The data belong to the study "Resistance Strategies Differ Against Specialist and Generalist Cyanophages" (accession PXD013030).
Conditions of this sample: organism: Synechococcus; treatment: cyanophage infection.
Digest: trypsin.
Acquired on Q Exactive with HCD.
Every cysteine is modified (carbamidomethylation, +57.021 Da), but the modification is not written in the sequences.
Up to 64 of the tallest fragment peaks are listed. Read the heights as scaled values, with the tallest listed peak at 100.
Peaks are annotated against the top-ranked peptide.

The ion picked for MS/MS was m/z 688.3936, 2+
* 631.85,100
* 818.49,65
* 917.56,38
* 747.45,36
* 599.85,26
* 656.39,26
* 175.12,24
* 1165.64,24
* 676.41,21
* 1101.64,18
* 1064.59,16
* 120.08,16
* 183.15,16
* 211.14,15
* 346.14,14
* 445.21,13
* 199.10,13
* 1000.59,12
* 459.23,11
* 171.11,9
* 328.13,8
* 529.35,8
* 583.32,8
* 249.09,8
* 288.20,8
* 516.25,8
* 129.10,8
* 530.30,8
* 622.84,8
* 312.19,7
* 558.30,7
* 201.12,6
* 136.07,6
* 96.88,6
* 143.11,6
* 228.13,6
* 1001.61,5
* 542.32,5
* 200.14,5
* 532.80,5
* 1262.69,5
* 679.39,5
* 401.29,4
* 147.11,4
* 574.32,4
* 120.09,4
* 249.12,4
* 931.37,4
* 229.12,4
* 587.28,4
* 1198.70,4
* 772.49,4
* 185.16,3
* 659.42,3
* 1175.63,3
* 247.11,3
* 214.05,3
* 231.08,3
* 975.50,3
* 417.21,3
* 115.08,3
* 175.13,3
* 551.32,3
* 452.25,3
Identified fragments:
288.20: y2+
401.29: y3+
529.35: y4+
676.41: y5+
747.45: y6+
818.49: y7+
917.56: y8+
1064.59: y9+
532.80: y9++
1165.64: y10+
583.32: y10++
1262.69: y11+
631.85: y11++
312.19: b3+
459.23: b4+
558.30: b5+
975.50: b9+
1000.59: y9-CH4SO+
1101.64: y10-CH4SO+
551.32: y10-CH4SO++
574.32: y10-H2O++
1198.70: y11-CH4SO+
599.85: y11-CH4SO++
622.84: y11-H2O++
656.39: precursor-CH4SO++
679.39: precursor-H2O++
328.13: int. PTM[+15.9949]-H2O
346.14: int. PTM[+15.9949]
445.21: int. PTM[+15.9949]V
516.25: int. PTM[+15.9949]VA
587.28: int. PTM[+15.9949]VAA
Top hit: IPTM[+15.9949]VAAFQLIR
Confidence: confident
Chemical formula: C63H106N16O16S
Precursor mass error: +2.4 ppm
Share of listed intensity explained: 71%
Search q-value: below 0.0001
Neutral mass: 1374.773 Da
Order taken from the database: I11-R12